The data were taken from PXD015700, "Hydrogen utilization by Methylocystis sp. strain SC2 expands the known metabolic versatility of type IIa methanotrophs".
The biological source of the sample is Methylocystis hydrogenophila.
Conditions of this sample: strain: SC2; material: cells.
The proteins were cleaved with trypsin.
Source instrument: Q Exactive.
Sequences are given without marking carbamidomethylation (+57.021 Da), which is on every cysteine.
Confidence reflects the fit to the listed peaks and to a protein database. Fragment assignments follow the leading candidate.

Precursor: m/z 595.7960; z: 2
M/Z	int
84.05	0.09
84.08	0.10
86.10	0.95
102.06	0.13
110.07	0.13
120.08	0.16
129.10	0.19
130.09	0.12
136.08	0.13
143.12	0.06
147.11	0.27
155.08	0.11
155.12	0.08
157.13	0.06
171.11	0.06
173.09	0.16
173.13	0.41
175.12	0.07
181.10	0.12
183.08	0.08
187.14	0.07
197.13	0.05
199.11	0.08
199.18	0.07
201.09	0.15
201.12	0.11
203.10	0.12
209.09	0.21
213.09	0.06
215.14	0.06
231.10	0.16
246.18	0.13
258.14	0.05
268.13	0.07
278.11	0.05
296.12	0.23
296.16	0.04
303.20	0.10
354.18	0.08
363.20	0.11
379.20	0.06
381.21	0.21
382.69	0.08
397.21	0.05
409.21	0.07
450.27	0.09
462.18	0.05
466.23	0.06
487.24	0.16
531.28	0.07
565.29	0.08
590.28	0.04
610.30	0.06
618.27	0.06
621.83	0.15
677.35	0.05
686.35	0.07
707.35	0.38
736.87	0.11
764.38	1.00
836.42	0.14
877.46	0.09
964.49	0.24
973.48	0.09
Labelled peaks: 84.05 E-H2O immonium; 84.08 K-NH3 immonium; 86.10 L/I immonium; 102.06 a(1); 120.08 F immonium; 129.10 y(1)-H2O; 130.09 y(1)-NH3; 143.12 int LG-CO; 147.11 y(1); 155.08 int GP; 171.11 int LG; 173.13 int SL-CO; 199.11 a(2); 201.12 int SL; 209.09 b(2)-H2O; 246.18 y(2); 258.14 int SLG; 296.12 b(3)-H2O; 303.20 y(3); 354.18 y(6)++; 382.69 y(7)++; 409.21 b(4)-H2O; 450.27 y(4); 462.18 int GPCF; 466.23 b(5)-H2O; 531.28 y(10)++; 610.30 y(5); 707.35 y(6); 764.38 y(7); 877.46 y(8); 964.49 y(9)
Peptide matches:
* EPSLGPCFGVK - 99%
Theoretical neutral mass: 1189.5801 Da; Bond coverage: 10 of 10; Residues whose order the peaks leave open: none